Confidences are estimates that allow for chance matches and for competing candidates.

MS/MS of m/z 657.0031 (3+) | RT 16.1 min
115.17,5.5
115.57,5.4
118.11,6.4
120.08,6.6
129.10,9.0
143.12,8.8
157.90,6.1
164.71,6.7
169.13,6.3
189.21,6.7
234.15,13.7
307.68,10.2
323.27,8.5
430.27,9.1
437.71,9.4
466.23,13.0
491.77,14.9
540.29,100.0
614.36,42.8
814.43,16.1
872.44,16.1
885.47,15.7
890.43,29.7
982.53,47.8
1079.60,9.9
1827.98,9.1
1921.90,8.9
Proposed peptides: {"VADM[+15.9949]KESLPPAAEPSPVSK": "probable, 90%"}
Mods: oxidation on M4; Elemental formula: C85H141N21O30S; Theoretical neutral mass: 1967.9874 Da; Precursor mass error: +0.0 ppm; Explained intensity: 78%; Backbone bonds with an ion: 7 of 18; Source protein: p21-activated protein kinase-interacting protein 1 (PAK1IP1, Q9NWT1); Position in protein: 306-324; Species: Homo sapiens; Observed mass: 1967.987 Da; Residues the ladder does not order: V1-L8, A12-E13, P14-S15, P16-V17, S18-K19
Identified fragments: 540.29 (y11^2+), 982.53 (y10), 614.36 (y6), 890.43 (b8), 872.44 (b8-18), 814.43 (y8), 885.47 (y9), 491.77 (y10^2+), 234.15 (y2), 466.23 (int. PPAAE), 307.68 (y6^2+), 430.27 (y4), 129.10 (y1-18), 143.12 (a2)

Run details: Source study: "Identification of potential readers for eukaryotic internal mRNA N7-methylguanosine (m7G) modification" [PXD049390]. Organism(s): Homo sapiens. Experimental condition: strain: HepG2; material: cell lysate; extract: biotinylated RNA probe streptavidin pull-down; fraction: gel band 06. Proteolysis was carried out with trypsin. Instrument | Orbitrap Fusion Lumos.